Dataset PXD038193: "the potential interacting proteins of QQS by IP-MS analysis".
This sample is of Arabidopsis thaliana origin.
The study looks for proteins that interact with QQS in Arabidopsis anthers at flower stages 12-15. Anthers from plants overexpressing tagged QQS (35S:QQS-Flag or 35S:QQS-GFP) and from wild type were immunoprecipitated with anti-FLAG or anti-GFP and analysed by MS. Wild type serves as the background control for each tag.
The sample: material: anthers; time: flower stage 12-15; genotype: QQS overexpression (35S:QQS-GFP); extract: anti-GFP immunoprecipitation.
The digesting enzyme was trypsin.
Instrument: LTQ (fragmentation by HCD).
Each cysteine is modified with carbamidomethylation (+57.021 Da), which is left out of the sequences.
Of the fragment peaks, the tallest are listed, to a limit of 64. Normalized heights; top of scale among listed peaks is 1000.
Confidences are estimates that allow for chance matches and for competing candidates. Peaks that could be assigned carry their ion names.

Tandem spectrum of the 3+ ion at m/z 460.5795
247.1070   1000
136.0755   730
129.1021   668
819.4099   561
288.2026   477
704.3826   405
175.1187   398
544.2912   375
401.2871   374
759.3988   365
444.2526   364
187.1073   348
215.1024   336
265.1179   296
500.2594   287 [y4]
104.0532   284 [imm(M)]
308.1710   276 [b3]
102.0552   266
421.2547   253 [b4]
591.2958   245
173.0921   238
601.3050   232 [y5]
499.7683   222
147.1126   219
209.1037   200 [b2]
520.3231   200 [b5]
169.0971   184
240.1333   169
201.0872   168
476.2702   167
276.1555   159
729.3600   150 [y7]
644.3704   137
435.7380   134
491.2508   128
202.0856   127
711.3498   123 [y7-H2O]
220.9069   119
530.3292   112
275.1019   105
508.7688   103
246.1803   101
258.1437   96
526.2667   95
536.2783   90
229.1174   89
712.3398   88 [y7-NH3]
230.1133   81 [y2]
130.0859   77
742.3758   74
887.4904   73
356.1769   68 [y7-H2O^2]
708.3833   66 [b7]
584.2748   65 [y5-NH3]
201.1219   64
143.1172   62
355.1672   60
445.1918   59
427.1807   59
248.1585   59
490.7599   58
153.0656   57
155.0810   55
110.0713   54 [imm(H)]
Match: AHVIVMGATNRPN (prob. 99%)
Elemental formula: C58H98N20O17S | Monoisotopic mass: 1378.7140 Da | Precursor error: +2.0 ppm | Bond coverage: 9 of 12 | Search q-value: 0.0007 | Precursor neutral mass: 1378.717 Da | Cleavage: one end was not made by the enzyme | Order not shown by the fragments: A1-H2, N10-R11, P12-N13